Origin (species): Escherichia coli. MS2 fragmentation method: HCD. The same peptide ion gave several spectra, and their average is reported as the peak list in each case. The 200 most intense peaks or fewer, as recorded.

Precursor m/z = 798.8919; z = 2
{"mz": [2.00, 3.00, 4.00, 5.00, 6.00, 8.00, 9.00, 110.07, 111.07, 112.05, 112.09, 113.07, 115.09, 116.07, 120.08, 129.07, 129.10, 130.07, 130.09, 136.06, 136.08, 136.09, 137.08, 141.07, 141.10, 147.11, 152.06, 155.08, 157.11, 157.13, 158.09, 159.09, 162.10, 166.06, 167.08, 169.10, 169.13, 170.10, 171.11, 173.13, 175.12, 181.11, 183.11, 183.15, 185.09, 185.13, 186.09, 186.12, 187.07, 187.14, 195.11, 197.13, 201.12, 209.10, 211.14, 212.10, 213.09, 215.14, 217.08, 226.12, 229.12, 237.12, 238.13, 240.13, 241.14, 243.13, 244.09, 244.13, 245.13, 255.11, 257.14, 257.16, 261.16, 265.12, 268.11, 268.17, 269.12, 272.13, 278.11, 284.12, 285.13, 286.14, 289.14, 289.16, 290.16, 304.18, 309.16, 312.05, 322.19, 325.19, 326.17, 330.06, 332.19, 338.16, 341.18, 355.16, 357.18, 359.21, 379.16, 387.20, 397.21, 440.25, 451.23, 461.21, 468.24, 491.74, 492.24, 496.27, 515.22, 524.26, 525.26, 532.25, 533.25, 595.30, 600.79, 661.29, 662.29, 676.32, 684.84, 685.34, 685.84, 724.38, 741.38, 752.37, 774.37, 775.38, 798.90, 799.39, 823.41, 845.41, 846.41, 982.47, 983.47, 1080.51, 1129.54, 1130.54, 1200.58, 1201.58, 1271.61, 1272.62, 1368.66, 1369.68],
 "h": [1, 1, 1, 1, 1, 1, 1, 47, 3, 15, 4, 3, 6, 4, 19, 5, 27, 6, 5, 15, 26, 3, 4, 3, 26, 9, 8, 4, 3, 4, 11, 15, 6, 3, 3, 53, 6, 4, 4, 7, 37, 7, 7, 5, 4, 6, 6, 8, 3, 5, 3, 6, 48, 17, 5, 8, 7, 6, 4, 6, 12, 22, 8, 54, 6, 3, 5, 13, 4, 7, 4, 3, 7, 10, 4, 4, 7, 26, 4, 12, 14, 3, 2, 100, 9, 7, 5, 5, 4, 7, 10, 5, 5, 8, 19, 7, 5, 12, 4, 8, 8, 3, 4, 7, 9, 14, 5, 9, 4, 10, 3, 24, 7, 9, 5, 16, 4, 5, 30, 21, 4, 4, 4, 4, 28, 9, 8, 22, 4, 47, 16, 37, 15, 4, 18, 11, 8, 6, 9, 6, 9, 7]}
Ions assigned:
H immonium	110.07
H immonium M+1	111.07
R-NH3 immonium	112.09
F immonium	120.08
int AG	129.07
int PA-CO	141.10
y1-H2O+	157.11
int AL-CO	157.13
y1-NH3+	158.09
int PA	169.10
int PA M+1	170.10
y1+	175.12
int HA-CO	181.11
int LP-CO	183.15
int AL	185.13
a2+	201.12
int HA	209.10
int LP	211.14
int LE-CO	215.14
b2+	229.12
int PAA	240.13
int PAA M+1	241.14
int LE	243.13
int AGD	244.09
int FH-CO	257.14
y2-NH3+	272.13
int FH	285.13
int FH M+1	286.14
y2+	289.16
y2+ M+1	290.16
int HAL	322.19
b3+	326.17
int PAAF	387.20
b4+	397.21
a5+	440.25
int HALE	451.23
y4+	461.21
b5+	468.24
y9++	491.74
y9++ M+1	492.24
y5-NH3+	515.22
int PAAFH	524.26
int PAAFH M+1	525.26
y5+	532.25
y5+ M+1	533.25
int PAAFHA	595.30
y11++	600.79
y6+	661.29
y6+ M+1	662.29
y13-NH3++	676.32
y13++	684.84
y13++ M+1	685.34
y13++ M+2	685.84
a7+	724.38
y14++	741.38
b7+	752.37
y7+	774.37
y7+ M+1	775.38
precursor++	798.90
b8+	823.41
y8+	845.41
y8+ M+1	846.41
y9+	982.47
y9+ M+1	983.47
y10+	1129.54
y10+ M+1	1130.54
y11+	1200.58
y11+ M+1	1201.58
y12+	1271.61
y12+ M+1	1272.62
y13+	1368.66
y13+ M+1	1369.68
Matches:
* DLPAAFHALEAGDNR - almost certain
Mods: none
Stretches of unproven order: G12-D13